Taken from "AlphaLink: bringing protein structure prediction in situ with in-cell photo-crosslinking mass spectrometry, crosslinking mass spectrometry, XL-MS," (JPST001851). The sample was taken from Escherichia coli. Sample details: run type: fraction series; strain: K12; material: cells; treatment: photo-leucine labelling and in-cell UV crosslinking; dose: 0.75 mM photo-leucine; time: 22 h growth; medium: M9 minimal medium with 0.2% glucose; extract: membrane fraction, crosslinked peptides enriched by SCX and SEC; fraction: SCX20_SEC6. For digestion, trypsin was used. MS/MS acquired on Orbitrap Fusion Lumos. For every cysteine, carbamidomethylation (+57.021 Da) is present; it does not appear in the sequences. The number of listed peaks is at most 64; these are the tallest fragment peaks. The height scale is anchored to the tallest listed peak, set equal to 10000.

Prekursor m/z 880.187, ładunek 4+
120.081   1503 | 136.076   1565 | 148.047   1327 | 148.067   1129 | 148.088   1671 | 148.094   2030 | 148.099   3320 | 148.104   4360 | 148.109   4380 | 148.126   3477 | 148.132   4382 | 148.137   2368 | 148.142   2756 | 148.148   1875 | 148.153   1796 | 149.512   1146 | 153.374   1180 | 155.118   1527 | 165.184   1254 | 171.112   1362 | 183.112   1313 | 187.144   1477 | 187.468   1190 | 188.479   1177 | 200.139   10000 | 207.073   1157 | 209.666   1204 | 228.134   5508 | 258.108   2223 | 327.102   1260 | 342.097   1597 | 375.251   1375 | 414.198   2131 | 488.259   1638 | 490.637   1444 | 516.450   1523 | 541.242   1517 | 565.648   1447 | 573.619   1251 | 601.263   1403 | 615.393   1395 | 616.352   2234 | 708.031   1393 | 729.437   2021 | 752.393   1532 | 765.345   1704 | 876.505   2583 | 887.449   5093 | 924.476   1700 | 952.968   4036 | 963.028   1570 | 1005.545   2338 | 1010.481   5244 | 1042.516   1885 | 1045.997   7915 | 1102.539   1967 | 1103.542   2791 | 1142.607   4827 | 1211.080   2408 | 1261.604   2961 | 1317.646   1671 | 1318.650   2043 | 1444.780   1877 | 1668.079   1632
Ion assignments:
m/z 488.259: y4
m/z 616.352: y5 +K
m/z 729.437: y6 +I
m/z 876.505: y7 +F
m/z 1005.545: y8 +E
m/z 1142.607: y9 +H
m/z 887.449: y15++
m/z 952.968: y16++ +M
m/z 1010.481: y17++ +D
m/z 1045.997: y18++ +A
m/z 1102.539: y19++ +I
m/z 1317.646: y23++
m/z 228.134: b2 +NI
m/z 414.198: b4 +AD
m/z 200.139: a2
m/z 171.112: int AV
m/z 258.108: int ADA
m/z 120.081: Imm-F
Rank 1: NIADAVNSVLTDTIADMSQDTSIHEFIKQNAR
Conf.: fairly confident
Could also be: nothing close
Modified residues: none; Formula: C148H241N43O54S; Share of listed intensity explained: 43%; Backbone bonds with an ion: 14 of 31; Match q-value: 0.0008; Protein: Uncharacterized lipoprotein YajG (yajG, P0ADA5); Location: 161-192; Species: Escherichia coli; Order not fixed by the main ion series: N1-I2, A3-D4, A5-V9, L10-T13, S18-I23, Q29-R32